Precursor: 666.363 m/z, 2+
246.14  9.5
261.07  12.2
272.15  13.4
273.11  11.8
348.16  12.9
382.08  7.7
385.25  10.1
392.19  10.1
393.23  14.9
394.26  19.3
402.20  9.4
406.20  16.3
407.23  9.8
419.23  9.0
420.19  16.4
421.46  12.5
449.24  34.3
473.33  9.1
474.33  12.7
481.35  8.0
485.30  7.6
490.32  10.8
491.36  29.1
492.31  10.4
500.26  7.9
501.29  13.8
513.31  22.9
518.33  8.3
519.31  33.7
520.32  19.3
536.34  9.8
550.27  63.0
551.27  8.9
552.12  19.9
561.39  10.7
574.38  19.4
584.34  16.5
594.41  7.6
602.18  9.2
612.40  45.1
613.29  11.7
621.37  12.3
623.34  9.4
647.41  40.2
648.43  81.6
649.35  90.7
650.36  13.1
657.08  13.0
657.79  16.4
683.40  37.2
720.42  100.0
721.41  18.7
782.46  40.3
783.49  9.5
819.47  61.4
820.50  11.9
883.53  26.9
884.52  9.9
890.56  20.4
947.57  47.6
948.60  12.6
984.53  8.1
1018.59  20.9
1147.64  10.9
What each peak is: y2 = 261.07, y3 = 348.16, y4 = 449.24, y5 = 550.27, y6 = 649.35, y7 = 720.42, y8 = 819.47, y9 = 890.56, y10 = 947.57, y10++ = 474.33, y11 = 1018.59, y12 = 1147.64, y12++ = 574.38, b4 = 385.25, b6 = 513.31, b7 = 612.40, b8 = 683.40, b9 = 782.46, b10 = 883.53, b11 = 984.53, b7-H2O = 594.41, a6 = 485.30, a7 = 584.34, y5 13C = 551.27, b7 13C = 613.29, y6 13C = 650.36, y7 13C = 721.41, b9 13C = 783.49, y8 13C = 820.50, b10 13C = 884.52, y10 13C = 948.60
Putative peptide: ALEAGAVAVTTSNK
Reliability: firm
Molecular formula: C56H98N16O21 | Monoisotopic mass: 1330.7092 Da | Source protein: Glycerol uptake operon antiterminator regulatory protein (HNR31_001862, A0A7V9Z6U3) | Protein's organism: Thermaerobacillus caldiproteolyticus | Neutral mass: 1330.711 Da | Order taken from the database: A1-L2, N13-K14

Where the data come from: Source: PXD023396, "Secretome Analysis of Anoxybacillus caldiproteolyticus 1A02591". Sample source (organism): Thermaerobacillus caldiproteolyticus. Recorded for this sample: strain: 1A02591; material: culture supernatant (secretome); medium: casein medium (0.3% casein, 0.2% yeast extract, artificial seawater, pH 7.5); time: 12 h growth at 55°C; extract: TCA/acetone precipitated proteins, trypsin digest; genome: JAEILW000000000. Peptides were produced with trypsin as the protease. The peptide ions were fragmented by CID; the mass spectrometer was LTQ Orbitrap Elite. Expect fragment mass errors of up to 0.5 m/z.